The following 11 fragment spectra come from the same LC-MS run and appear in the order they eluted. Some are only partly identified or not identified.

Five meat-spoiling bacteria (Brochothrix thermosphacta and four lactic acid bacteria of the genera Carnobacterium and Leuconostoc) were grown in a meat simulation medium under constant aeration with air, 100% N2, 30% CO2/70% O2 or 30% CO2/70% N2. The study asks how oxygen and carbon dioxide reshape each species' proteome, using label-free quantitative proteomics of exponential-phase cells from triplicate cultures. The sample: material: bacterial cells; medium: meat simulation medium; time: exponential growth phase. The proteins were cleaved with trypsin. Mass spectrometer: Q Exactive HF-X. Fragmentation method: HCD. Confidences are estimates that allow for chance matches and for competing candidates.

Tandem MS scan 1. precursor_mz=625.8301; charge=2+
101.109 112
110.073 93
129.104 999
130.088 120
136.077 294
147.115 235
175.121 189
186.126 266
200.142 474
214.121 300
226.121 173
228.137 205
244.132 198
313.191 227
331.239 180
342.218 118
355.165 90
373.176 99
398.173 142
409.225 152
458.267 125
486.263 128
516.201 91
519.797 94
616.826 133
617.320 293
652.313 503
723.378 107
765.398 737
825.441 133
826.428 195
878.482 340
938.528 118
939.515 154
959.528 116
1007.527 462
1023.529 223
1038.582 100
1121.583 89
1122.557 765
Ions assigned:
147.115	y1
723.378	y6
1023.529	y9
228.137	b2
129.104	y1-H2O
130.088	y1-NH3
200.142	a2
616.826	prec-H2O^2
617.320	prec-NH3^2
Leading candidate: NLSNVQVM(ox)TTK (prob. 90%)
Modifications: oxidation on M8
Cleavages seen: 3 of 10
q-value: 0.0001
Residues whose order the peaks leave open: N1-L2, S3-V5, Q6-T10

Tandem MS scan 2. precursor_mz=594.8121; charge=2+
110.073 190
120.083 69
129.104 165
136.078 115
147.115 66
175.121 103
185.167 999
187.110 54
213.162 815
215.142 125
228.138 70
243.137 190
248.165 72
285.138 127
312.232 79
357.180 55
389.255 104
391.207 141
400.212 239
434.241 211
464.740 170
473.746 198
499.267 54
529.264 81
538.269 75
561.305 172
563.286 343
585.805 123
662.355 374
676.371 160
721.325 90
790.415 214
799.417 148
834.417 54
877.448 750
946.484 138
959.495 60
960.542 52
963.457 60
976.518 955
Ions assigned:
175.121	y1
389.255	y3
561.305	y5
662.355	y6
799.417	y7
400.212	y7^2
946.484	y8
473.746	y8^2
538.269	y9^2
243.137	b2
391.207	y7-H2O^2
464.740	y8-H2O^2
529.264	y9-H2O^2
215.142	a2
585.805	prec-H2O^2
110.073	imm H
120.083	imm F
Leading candidate: IEFHTGDTLR (prob. 99%)
Modifications: none
Cleavages seen: 7 of 9
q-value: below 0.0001
Species: Leuconostoc gelidum
Residues whose order the peaks leave open: G6-D7, T8-L9
Further peaks fit a co-eluting peptide: VIVSNIEGTTR (2+, m/z 594.84): b2 213.162, b3 312.232, y4 434.241, y5 563.286, y6 676.371, y7 790.415, y8 877.448, y9 976.518

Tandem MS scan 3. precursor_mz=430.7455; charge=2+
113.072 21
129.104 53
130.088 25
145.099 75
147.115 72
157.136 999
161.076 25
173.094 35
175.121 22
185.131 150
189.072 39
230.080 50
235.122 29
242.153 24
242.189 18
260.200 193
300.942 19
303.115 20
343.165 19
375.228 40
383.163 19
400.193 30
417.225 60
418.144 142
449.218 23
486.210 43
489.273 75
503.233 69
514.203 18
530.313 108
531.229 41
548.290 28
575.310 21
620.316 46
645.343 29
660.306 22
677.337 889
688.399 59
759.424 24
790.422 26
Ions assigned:
147.115	y1
260.200	y2
575.310	y5
688.399	y6
173.094	b2
129.104	y1-H2O
130.088	y1-NH3
242.189	y2-H2O
145.099	a2
Leading candidate: TALDEALK (prob. 90%)
Modifications: none
Cleavages seen: 4 of 7
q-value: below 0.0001
Residues whose order the peaks leave open: T1-A2, D4-A6
Further peaks fit a co-eluting peptide: AIGMNDLK (2+, m/z 431.23): b2 185.131, b3 242.153, y3 375.228, y4 489.273, y5 620.316, y6 677.337, y7 790.422

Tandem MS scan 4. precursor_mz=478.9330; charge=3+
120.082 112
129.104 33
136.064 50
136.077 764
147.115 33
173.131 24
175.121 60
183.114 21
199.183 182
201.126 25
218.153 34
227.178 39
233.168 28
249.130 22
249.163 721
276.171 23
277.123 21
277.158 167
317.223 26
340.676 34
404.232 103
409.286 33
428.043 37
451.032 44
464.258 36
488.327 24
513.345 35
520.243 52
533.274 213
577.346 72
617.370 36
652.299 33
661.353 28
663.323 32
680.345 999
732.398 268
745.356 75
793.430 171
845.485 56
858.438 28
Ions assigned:
147.115	y1
218.153	y2
317.223	y3
464.258	y4
577.346	y5
661.353	y12^2
745.356	b7
858.438	b8
129.104	y1-H2O
513.345	y5-CH4SO
201.126	a2
Leading candidate: IDRDTSGLLM(ox)VAK (prob. 90%)
Modifications: oxidation on M10
Cleavages seen: 7 of 12
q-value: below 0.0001
Residues whose order the peaks leave open: D2-G7
Further peaks fit a co-eluting peptide: YLFEQTR (2+, m/z 478.75): y1 175.121, y2 276.171, b2 277.158, y3 404.232, y4 533.274, y5 680.345, y6 793.430

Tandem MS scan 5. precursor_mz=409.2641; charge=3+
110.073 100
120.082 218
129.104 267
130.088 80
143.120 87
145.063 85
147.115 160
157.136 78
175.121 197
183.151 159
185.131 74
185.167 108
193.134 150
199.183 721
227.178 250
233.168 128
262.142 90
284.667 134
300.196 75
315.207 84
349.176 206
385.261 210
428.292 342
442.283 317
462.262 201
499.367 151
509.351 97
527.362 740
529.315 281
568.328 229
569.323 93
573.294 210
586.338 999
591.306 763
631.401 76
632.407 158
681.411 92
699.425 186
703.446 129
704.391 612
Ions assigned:
175.121	y1
385.261	y3
193.134	y3^2
442.283	y4
529.315	y5
586.338	y6
699.425	y7
315.207	b3
428.292	b4
527.362	b5
568.328	y6-H2O
284.667	y6-H2O^2
681.411	y7-H2O
509.351	b5-H2O
499.367	a5
145.063	int GS
300.196	int SVI
Leading candidate: KSVIVLGSGPIR (prob. 99%)
Modifications: none
Cleavages seen: 8 of 11
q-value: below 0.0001
Residues whose order the peaks leave open: K1-V3, P10-I11

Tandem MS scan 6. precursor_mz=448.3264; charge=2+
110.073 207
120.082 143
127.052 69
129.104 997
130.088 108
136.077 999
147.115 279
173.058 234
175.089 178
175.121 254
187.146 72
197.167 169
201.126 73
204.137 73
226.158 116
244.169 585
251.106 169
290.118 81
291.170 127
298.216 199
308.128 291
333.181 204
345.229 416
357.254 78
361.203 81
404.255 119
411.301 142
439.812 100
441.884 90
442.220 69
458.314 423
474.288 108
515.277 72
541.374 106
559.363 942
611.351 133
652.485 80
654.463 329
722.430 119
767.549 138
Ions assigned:
147.115	y1
244.169	y2
357.254	y3
541.374	y5
654.463	y6
767.549	y7
652.485	b6
129.104	y1-H2O
130.088	y1-NH3
226.158	y2-H2O
439.812	prec-NH3^2
Leading candidate: KIIALLPK (prob. 99%)
Modifications: none
Cleavages seen: 6 of 7
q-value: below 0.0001
Species: Leuconostoc gelidum
Residues whose order the peaks leave open: A4-L5

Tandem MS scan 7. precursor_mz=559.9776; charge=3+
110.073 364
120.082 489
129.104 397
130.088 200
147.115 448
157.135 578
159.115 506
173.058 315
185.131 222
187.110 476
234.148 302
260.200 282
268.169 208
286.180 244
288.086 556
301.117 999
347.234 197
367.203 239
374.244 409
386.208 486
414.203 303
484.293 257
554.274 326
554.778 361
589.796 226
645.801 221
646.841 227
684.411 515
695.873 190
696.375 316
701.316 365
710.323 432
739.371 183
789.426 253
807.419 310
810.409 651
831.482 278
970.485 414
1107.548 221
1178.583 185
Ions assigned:
147.115	y1
739.371	y6
810.409	y7
129.104	y1-H2O
130.088	y1-NH3
187.110	y3-NH3^2
1107.548	y10-NH3
554.274	y10-NH3^2
1178.583	y11-NH3
589.796	y11-NH3^2
695.873	y13-NH3^2
367.203	b4-NH3
120.082	imm F
554.778	y10-NH3^2 isotope
696.375	y13-NH3^2 isotope
Leading candidate: QAALVANTVADSFKDK (prob. 60%); other (prob. 40%)

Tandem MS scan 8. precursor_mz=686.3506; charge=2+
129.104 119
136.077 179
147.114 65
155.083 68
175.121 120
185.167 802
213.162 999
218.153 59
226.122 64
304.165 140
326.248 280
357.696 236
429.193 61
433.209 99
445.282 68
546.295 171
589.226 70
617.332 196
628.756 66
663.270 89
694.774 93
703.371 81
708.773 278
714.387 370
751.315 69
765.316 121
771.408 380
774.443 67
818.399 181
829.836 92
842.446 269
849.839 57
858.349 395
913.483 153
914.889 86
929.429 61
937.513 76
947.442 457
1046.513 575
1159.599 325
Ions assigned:
147.114	y1
774.443	y7
937.513	y8
129.104	y1-H2O
136.077	imm Y
Leading candidate: EAYAYLNDATLK (prob. 90%)
Modifications: none
Cleavages seen: 3 of 11
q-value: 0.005
Species: Leuconostoc gelidum
Residues whose order the peaks leave open: E1-A4, L6-L11

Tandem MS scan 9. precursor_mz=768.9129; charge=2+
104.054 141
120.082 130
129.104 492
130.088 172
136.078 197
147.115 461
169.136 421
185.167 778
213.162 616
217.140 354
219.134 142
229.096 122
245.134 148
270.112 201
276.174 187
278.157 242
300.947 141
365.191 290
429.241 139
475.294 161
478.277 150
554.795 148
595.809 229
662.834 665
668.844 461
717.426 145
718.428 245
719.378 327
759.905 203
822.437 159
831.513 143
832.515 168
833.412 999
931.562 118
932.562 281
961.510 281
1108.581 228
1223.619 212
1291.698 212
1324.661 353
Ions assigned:
147.115	y1
278.157	y2
365.191	y3
478.277	y4
833.412	y7
961.510	y8
1108.581	y9
554.795	y9^2
1223.619	y10
1324.661	y11
662.834	y11^2
719.378	y12^2
213.162	b2
429.241	b4
129.104	y1-H2O
130.088	y1-NH3
185.167	a2
759.905	prec-H2O^2
276.174	int FK
104.054	imm M
120.082	imm F
Leading candidate: VLTDFKPEEISMK (prob. 99%)
Modifications: none
Cleavages seen: 10 of 12
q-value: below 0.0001
Residues whose order the peaks leave open: P7-E9

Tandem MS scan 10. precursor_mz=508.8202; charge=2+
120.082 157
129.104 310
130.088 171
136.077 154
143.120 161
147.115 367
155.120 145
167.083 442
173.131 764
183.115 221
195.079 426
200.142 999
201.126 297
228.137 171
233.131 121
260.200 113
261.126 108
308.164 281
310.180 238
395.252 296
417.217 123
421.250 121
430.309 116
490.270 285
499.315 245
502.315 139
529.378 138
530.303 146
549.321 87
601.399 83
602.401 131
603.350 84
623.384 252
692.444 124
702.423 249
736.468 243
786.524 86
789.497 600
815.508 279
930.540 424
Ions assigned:
147.115	y1
260.200	y2
430.309	y4
529.378	y5
692.444	y6
789.497	y7
395.252	y7^2
228.137	b2
129.104	y1-H2O
130.088	y1-NH3
308.164	b3-NH3
200.142	a2
417.217	int PYVG
530.303	int PYVGI
136.077	imm Y
Leading candidate: NLPYVGILK (prob. 90%)
Modifications: none
Cleavages seen: 6 of 8
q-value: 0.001
Residues whose order the peaks leave open: N1-L2, G6-I7

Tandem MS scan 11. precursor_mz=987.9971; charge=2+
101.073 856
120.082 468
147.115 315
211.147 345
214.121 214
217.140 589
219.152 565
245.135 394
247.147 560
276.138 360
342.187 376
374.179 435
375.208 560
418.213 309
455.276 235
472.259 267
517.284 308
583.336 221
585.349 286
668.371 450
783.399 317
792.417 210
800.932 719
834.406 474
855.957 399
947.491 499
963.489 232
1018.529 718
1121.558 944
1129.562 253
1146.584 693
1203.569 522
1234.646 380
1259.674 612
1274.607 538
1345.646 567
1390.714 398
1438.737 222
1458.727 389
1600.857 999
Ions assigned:
147.115	y1
792.417	y7
963.489	y9
1121.558	y11
1234.646	y12
1438.737	y14
245.135	b2
374.179	b3
217.140	a2
101.073	imm Q
120.082	imm F
Leading candidate: MIEYGFIGTGNMAQAMIK (prob. 90%)
Modifications: none
Cleavages seen: 8 of 17
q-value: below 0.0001
Species: Leuconostoc gelidum
Residues whose order the peaks leave open: M1-I2, G5-F6, G8-T9, G10-N11, M12-I17
Further peaks fit a co-eluting peptide: VFQPLMLQALNNSDSAVK (2+, m/z 988.03): b2 247.147, b3 375.208, b4 472.259, b5 585.349, y8 834.406, y9 947.491, y10 1018.529, y11 1146.584, y12 1259.674, y13 1390.714, y15 1600.857